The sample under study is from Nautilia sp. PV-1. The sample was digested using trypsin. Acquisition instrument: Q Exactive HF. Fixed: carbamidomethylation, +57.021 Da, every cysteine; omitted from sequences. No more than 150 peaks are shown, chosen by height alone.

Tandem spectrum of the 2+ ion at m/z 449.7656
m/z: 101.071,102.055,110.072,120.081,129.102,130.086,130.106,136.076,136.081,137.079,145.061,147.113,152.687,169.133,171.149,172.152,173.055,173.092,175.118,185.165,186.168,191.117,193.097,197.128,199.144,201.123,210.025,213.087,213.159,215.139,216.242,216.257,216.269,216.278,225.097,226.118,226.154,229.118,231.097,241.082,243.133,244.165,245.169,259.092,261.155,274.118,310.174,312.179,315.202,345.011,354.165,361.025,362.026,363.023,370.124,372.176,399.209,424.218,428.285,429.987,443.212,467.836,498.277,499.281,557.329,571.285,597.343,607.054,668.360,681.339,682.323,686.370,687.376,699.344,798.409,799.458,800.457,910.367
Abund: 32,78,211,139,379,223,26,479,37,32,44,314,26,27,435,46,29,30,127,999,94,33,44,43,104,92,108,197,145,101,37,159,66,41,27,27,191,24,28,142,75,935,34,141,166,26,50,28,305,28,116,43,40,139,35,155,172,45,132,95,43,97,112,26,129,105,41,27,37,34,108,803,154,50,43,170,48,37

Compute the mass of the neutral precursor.
From (m/z − 1.00728) × 2 we get 897.517 Da.

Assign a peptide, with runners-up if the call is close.
VIEEIAPK
How sure: almost certain, 99%

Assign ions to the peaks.
E immonium 102.055; y1-H2O 129.102; y1-NH3 130.086; y1-H2O 13C 130.106; y1 147.113; a2 185.165; a2 13C 186.168; b2 213.159; internal-IE-CO 215.139; y2-H2O 226.154; internal-EE-CO 231.097; internal-EE-H2O 241.082; internal-IE 243.133; y2 244.165; y2 13C 245.169; internal-EE 259.092; y3 315.202; internal-IEE-H2O 354.165; internal-IEE 372.176; y4 428.285; internal-EEIA 443.212; y5 557.329; y6-H2O 668.360; y6 686.370; y6 13C 687.376; y7 799.458; y7 13C 800.457

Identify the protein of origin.
Large ribosomal subunit protein bL17 (rplQ, B9L6T6, Nautilia profundicola), residues 83 to 90.

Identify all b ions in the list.
b2.